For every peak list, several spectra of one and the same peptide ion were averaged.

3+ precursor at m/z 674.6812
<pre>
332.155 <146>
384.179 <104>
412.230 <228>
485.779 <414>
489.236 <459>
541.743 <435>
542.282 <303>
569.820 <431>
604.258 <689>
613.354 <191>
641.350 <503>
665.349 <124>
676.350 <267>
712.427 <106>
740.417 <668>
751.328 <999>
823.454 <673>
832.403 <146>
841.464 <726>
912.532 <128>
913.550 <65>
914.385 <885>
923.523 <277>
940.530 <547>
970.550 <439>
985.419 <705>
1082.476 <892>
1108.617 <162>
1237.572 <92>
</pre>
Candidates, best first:
* KINDAVVTVPAYFN[+0.9840]DAQR: 95%
Mods: deamidation on N14
Bond coverage: 10 of 17
Stretches of unproven order: K1-A5, D15-R18
Fragment assignments: 751.328 is y6, 1082.476 is y9, 914.385 is y7, 841.464 is b8, 985.419 is y8, 604.258 is y5, 823.454 is b8-H2O, 740.417 is b7, 940.530 is b9, 641.350 is b6, 489.236 is y4, 541.743 is y9²⁺, 542.282 is b5, 412.230 is b8-H2O²⁺, 613.354 is a6, 1108.617 is b11, 332.155 is internal PAY, 912.532 is a9, 712.427 is a7, 913.550 is a9 isotope

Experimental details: Taxonomy: Zea mays. The data were collected using CID fragmentation.